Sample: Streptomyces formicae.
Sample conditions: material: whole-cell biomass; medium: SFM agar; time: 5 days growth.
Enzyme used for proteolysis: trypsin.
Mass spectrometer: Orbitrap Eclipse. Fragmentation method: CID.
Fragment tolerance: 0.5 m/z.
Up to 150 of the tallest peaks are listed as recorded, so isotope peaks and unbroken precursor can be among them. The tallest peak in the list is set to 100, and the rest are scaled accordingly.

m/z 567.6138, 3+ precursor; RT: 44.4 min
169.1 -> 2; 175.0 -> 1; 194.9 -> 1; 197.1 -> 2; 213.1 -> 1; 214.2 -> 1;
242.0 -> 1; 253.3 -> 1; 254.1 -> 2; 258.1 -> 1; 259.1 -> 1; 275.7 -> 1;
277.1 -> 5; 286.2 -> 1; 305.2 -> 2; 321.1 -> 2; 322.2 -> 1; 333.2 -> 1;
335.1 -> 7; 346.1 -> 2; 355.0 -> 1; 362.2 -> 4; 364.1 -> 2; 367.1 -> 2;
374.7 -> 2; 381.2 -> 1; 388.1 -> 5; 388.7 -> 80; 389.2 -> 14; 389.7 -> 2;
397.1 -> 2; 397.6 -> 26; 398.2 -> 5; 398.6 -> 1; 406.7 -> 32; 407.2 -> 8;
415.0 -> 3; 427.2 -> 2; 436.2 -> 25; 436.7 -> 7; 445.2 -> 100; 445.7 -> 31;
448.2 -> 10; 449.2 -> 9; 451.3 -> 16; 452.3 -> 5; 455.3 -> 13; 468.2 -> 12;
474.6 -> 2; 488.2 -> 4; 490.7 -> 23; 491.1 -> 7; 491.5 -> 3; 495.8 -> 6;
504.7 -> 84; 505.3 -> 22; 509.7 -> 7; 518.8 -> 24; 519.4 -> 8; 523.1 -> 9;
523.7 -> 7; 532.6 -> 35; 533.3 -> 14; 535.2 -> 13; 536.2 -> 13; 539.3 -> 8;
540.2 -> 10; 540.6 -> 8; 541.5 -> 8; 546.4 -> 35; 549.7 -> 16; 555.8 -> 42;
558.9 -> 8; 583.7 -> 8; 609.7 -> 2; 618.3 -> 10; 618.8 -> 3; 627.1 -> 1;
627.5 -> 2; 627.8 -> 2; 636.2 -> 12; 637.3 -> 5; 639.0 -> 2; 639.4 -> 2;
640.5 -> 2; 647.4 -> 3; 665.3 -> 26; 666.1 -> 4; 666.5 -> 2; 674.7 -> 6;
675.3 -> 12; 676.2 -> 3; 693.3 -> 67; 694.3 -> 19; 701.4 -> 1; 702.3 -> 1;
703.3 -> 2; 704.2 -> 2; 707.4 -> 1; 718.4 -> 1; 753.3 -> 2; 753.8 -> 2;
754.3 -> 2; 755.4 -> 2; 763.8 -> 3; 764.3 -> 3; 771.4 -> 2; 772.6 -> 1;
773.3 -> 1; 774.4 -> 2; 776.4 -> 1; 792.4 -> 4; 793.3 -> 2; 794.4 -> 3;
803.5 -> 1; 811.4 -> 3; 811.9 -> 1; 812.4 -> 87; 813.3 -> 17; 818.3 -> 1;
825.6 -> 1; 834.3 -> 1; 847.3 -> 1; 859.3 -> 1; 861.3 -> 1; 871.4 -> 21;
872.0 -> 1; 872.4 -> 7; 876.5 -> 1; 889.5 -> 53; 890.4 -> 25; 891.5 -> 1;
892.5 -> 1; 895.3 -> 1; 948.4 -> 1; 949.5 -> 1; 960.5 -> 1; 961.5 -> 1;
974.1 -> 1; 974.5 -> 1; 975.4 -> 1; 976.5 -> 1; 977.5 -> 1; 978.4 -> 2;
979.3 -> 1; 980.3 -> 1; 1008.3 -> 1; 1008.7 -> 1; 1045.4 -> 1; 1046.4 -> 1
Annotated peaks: y2 (335.1), y3 (448.2), y4 (535.2), y5 (636.2), y6 (693.3), y7 (792.4), y8 (889.5), y8^2+ (445.2), y9^2+ (518.8), b1 (362.2), b3 (536.2), b4 (665.3), b5 (812.4), b5^2+ (406.7), b6^2+ (455.3), b7^2+ (504.7), b8^2+ (533.3), b12^2+ (763.8), y8-H2O^2+ (436.2), b4-H2O (647.4), b5-H2O (794.4), b9^2+ or y10^2+ (583.7), y5 iso1 (637.3), y6 iso1 (694.3), y7 iso1 (793.3), b5 iso1 (813.3), y8 iso1 (890.4)
Best hit: [TMTpro]-GSSEM[Oxidation]PVGTSIC[Carbamidomethyl]R
Probability: 0.99
Next best: nothing close
PTMs: a TMTpro tag on the N-terminus, oxidation on M5 and carbamidomethylation on C12; Chemical formula: C62[13C]7H118N18[15N]2O25S2; Calculated mass: 1699.8194 Da; Matched intensity: 50%; Bonds covered: 11 of 12; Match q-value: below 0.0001; Source protein: Streptogrisin-C (Serine protease C) (SGPC) (KY5_6144, A0A291QHT4); Species: Streptomyces formicae; Measured neutral mass: 1699.820 Da; Order not shown by the fragments: none